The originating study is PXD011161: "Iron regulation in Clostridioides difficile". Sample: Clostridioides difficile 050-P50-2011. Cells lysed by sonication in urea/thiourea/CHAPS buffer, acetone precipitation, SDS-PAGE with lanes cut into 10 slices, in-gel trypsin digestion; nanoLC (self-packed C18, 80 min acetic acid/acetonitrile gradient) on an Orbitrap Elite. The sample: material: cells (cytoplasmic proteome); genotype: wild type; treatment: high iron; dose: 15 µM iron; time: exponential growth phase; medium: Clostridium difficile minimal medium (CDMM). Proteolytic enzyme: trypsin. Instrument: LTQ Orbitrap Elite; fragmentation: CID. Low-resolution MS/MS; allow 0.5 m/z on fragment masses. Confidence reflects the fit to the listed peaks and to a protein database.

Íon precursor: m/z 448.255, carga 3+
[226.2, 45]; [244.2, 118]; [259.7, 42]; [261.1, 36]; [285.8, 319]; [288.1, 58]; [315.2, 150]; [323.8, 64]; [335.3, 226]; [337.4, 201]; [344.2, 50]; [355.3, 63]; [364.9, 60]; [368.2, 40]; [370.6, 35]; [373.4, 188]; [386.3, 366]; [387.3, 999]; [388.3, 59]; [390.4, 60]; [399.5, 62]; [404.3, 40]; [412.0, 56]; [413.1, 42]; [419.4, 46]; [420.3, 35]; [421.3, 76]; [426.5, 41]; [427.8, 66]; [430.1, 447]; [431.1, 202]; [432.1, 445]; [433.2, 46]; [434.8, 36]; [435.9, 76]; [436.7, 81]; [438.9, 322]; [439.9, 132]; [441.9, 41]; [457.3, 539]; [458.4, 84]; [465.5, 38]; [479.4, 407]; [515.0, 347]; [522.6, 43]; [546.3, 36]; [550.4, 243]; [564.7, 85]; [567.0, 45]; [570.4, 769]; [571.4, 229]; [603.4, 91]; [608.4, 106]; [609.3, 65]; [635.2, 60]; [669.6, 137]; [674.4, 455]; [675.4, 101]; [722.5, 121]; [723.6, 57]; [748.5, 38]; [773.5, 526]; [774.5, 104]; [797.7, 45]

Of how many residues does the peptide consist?
Residues: 13.

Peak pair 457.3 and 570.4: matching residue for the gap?
Gap: 113.1 | Match: leucine or isoleucine (L/I) | Residue mass: 113.1

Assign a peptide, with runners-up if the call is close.
RM[Oxidation]EIGAVIAAAPK
Estimated probability: 0.99
Not ruled out: none

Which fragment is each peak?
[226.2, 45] y2-H2O; [244.2, 118] y2; [259.7, 42] none; [261.1, 36] none; [285.8, 319] y6^2; [288.1, 58] none; [315.2, 150] y3; [323.8, 64] none; [335.3, 226] y7^2; [337.4, 201] none; [344.2, 50] none; [355.3, 63] none; [364.9, 60] none; [368.2, 40] y4-H2O; [370.6, 35] none; [373.4, 188] none; [386.3, 366] y4; [387.3, 999] b7^2; [388.3, 59] none; [390.4, 60] none; [399.5, 62] none; [404.3, 40] none; [412.0, 56] none; [413.1, 42] none; [419.4, 46] none; [420.3, 35] none; [421.3, 76] none; [426.5, 41] none; [427.8, 66] none; [430.1, 447] none; [431.1, 202] none; [432.1, 445] none; [433.2, 46] none; [434.8, 36] none; [435.9, 76] none; [436.7, 81] none; [438.9, 322] none; [439.9, 132] none; [441.9, 41] none; [457.3, 539] y5; [458.4, 84] y5+i; [465.5, 38] none; [479.4, 407] b9^2; [515.0, 347] b10^2; [522.6, 43] none; [546.3, 36] b4; [550.4, 243] b11^2; [564.7, 85] none; [567.0, 45] none; [570.4, 769] y6; [571.4, 229] y6+i; [603.4, 91] b5; [608.4, 106] none; [609.3, 65] none; [635.2, 60] none; [669.6, 137] y7; [674.4, 455] b6; [675.4, 101] b6+i; [722.5, 121] none; [723.6, 57] none; [748.5, 38] none; [773.5, 526] b7; [774.5, 104] b7+i; [797.7, 45] none

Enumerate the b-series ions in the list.
b4, b5, b6, b7, b9, b10 and b11.